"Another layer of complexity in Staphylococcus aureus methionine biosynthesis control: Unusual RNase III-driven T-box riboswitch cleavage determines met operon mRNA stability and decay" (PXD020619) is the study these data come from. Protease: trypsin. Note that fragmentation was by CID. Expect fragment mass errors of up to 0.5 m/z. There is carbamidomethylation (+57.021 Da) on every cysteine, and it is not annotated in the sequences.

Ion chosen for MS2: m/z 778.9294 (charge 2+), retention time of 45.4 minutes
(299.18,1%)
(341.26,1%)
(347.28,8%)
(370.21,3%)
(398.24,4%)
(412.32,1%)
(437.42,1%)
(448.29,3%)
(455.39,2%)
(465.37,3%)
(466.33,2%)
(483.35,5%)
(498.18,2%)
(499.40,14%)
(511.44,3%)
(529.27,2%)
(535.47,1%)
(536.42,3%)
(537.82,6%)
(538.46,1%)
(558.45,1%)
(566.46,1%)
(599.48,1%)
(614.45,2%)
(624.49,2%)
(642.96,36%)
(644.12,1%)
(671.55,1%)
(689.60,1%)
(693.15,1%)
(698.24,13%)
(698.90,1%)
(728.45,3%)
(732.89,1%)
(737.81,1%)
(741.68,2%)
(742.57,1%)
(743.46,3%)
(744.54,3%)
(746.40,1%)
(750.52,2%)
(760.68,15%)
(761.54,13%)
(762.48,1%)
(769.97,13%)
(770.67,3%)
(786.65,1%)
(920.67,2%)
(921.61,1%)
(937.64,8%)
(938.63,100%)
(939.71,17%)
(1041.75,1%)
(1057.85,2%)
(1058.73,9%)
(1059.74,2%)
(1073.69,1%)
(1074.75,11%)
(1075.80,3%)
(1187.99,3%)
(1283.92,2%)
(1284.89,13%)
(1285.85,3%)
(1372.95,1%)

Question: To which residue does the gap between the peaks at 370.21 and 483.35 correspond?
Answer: A gap of 113.14 fits leucine or isoleucine (L/I), residue mass 113.08.

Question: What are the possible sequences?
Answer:
#1 GSQPLK[+8.0142]PLNDSNLR[+10.0083] | high

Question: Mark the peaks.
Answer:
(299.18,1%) none
(341.26,1%) none
(347.28,8%) none
(370.21,3%) b4
(398.24,4%) none
(412.32,1%) none
(437.42,1%) none
(448.29,3%) none
(455.39,2%) none
(465.37,3%) b5-H2O
(466.33,2%) none
(483.35,5%) b5
(498.18,2%) none
(499.40,14%) y4
(511.44,3%) none
(529.27,2%) none
(535.47,1%) none
(536.42,3%) none
(537.82,6%) y9++
(538.46,1%) none
(558.45,1%) none
(566.46,1%) none
(599.48,1%) none
(614.45,2%) y5
(624.49,2%) none
(642.96,36%) y11++
(644.12,1%) none
(671.55,1%) none
(689.60,1%) none
(693.15,1%) none
(698.24,13%) y12-H2O++
(698.90,1%) none
(728.45,3%) y6
(732.89,1%) none
(737.81,1%) none
(741.68,2%) y13-H2O++
(742.57,1%) none
(743.46,3%) none
(744.54,3%) none
(746.40,1%) none
(750.52,2%) y13++
(760.68,15%) none
(761.54,13%) none
(762.48,1%) none
(769.97,13%) parent-H2O++
(770.67,3%) none
(786.65,1%) none
(920.67,2%) none
(921.61,1%) none
(937.64,8%) none
(938.63,100%) y8
(939.71,17%) y8 isotope
(1041.75,1%) none
(1057.85,2%) none
(1058.73,9%) b10
(1059.74,2%) b10 isotope
(1073.69,1%) none
(1074.75,11%) y9
(1075.80,3%) y9 isotope
(1187.99,3%) y10
(1283.92,2%) none
(1284.89,13%) y11
(1285.85,3%) y11 isotope
(1372.95,1%) none

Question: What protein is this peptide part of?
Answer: Inositol-1-monophosphatase family protein (NWMN_0973, A0A0H3K837), residues 135 to 148.

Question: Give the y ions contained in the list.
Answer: y4, y5, y6, y8, y9, y10, y11 and y13.

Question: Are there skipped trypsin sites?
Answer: The peptide contains none.

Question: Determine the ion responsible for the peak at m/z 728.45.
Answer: The annotation at m/z 728.45 is y6, which stands for the last 6 residues (NDSNLR), charge 1+.